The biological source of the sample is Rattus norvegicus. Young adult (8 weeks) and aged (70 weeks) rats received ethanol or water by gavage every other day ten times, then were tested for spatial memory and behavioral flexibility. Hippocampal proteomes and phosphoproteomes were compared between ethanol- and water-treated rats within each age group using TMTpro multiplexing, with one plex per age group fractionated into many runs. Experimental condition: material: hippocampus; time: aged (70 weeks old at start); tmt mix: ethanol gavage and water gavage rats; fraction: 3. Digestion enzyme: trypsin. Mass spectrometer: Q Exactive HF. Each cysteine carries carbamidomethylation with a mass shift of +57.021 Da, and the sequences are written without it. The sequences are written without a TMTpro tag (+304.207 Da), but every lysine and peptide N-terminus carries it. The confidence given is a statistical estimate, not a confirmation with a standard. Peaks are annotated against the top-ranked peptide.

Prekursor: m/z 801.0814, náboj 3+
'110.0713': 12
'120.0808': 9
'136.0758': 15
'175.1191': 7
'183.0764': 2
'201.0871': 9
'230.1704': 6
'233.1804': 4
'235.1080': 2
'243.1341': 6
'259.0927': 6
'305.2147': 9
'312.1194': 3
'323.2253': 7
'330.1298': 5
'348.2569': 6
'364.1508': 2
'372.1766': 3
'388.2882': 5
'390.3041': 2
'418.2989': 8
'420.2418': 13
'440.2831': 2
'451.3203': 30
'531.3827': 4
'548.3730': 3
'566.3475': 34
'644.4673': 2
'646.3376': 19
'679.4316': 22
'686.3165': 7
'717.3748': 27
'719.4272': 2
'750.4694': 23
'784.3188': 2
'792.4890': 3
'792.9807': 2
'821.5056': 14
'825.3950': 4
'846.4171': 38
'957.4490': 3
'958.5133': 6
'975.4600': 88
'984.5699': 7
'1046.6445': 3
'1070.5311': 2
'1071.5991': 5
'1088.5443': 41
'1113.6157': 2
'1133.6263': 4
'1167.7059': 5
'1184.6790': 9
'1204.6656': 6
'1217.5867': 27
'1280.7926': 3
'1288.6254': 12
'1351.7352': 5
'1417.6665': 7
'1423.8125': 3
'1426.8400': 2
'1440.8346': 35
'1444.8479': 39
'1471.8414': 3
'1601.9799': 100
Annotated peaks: 975.4600 -> b6, 1088.5443 -> b7, 846.4171 -> b5, 566.3475 -> y2, 451.3203 -> y1, 1217.5867 -> b8, 717.3748 -> b4, 750.4694 -> y4, 679.4316 -> y3, 646.3376 -> b3, 136.0758 -> imm. Y, 821.5056 -> y5, 420.2418 -> b1, 1288.6254 -> b9, 305.2147 -> cleaved tag, 201.0871 -> int EA, 984.5699 -> y6, 1417.6665 -> b10, 243.1341 -> int EI, 259.0927 -> int EE, 330.1298 -> int EAE, 312.1194 -> int EAE-H2O, 957.4490 -> b6-H2O, 372.1766 -> int EEI, 1070.5311 -> b7-H2O, 1113.6157 -> y7, 364.1508 -> int AEY, 235.1080 -> int YA, 183.0764 -> int EA-H2O
Rank 1: DPEAEEIEAEYAALDK (99%)
Mods: only the fixed ones
Chemical formula: C93[13C]14H167N19[15N]4O38
Monoisotopic mass: 2400.2193 Da
Precursor mass error: +1.3 ppm
Backbone bonds with an ion: 14 of 15
Stretches of unproven order: P2-E3